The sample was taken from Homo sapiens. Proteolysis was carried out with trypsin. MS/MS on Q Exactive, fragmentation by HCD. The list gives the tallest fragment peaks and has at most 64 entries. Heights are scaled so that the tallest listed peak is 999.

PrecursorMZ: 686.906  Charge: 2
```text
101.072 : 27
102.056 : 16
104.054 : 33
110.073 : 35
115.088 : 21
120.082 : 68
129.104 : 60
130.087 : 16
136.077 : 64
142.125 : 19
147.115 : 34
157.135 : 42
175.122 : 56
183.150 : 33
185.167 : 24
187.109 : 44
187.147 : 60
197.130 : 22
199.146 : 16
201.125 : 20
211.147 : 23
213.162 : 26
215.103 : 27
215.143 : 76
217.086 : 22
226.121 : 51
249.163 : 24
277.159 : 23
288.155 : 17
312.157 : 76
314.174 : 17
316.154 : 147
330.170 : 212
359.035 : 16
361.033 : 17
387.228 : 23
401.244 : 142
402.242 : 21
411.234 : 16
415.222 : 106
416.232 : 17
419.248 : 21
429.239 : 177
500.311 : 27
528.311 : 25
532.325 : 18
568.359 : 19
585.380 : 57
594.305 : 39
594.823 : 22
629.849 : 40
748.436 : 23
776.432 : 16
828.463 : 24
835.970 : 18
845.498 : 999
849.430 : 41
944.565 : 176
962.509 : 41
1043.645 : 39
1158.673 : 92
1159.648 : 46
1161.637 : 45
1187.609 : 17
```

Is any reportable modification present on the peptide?
No modification to report.

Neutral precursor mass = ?
Computed: 1371.797 Da. Method: (m/z − 1.00728) × 2.

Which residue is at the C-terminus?
Arginine (R).

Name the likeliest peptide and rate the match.
ITDVVPYPISLR
Confidence in the match: 99%

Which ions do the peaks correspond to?
- immonium Y, 136.08
- y1, 175.12
- a2, 187.15
- b2-H2O, 197.13
- int(VV), 199.15
- int(IS), 201.13
- int(PI), 211.15
- b2, 215.14
- int(TD), 217.09
- b3-H2O, 312.16
- int(DVV), 314.17
- int(TDV), 316.15
- b3, 330.17
- a4, 401.24
- b4-H2O, 411.23
- int(TDVV), 415.22
- b4, 429.24
- b5, 528.31
- y5-NH3, 568.36
- y5, 585.38
- y6, 748.44
- y7-NH3, 828.46
- y7, 845.50
- y8, 944.57
- y9, 1043.65
- y10, 1158.67

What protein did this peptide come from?
Heat shock 70 kDa protein 4 (HSPA4, P34932), residues 394 to 405.

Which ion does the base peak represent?
At m/z 845.498 the ion is y7, which denotes the last 7 residues (PYPISLR), charge 1+.